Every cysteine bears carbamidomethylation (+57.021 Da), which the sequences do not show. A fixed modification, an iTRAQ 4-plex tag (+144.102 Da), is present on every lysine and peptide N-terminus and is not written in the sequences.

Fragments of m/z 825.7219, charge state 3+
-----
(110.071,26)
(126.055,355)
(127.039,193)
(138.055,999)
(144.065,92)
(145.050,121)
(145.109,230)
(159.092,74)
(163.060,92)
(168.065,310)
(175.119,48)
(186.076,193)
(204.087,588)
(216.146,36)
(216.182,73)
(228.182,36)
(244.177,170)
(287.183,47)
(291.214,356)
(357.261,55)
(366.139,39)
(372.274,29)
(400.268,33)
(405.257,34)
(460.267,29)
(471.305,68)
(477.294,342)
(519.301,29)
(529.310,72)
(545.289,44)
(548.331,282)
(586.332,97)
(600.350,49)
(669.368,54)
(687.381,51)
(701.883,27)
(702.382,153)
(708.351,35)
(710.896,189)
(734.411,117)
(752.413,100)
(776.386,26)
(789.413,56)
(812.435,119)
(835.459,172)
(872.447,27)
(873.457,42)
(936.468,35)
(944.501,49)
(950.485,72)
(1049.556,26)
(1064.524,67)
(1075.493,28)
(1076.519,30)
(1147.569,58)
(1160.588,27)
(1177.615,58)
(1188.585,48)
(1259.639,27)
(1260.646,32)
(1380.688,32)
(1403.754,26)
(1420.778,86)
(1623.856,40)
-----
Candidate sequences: {"VIN[Glycan:HexNAc2Hex4]DTWAWK": "90%"}
Modifications: an N-glycan of composition HexNAc2Hex4 on N3 | Intensity explained: 72% | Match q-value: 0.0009 | Taxon: Mus musculus | Precursor neutral mass: 2474.144 Da | Residues whose order the peaks leave open: none
Assignments: 291.214 -> y1, 477.294 -> y2, 548.331 -> y3, 734.411 -> y4, 835.459 -> y5, 950.485 -> y6, 1064.524 -> y7, 1177.615 -> y8, 244.177 -> b1, 357.261 -> b2, 471.305 -> b3, 586.332 -> b4, 687.381 -> b5, 873.457 -> b6, 944.501 -> b7, 460.267 -> y2-NH3, 1160.588 -> y8-NH3, 669.368 -> b5-H2O, 216.182 -> a1, 138.055 -> HexNAc fragment oxonium, 144.065 -> HexNAc fragment oxonium, 168.065 -> HexNAc-2H2O oxonium, 186.076 -> HexNAc-H2O oxonium, 204.087 -> HexNAc oxonium, 366.139 -> HexHexNAc oxonium, 710.896 -> Y0++, 812.435 -> Y1++, 1420.778 -> Y0, 1623.856 -> Y1, 159.092 -> imm. W, 145.109 -> cleaved tag

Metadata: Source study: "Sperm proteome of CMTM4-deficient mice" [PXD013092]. The sample comes from Mus musculus. Recorded for this sample: material: sperm; itraq mix: Cmtm4 knockout and wild type. For digestion, trypsin was used. Measurements were performed with Q Exactive as the instrument.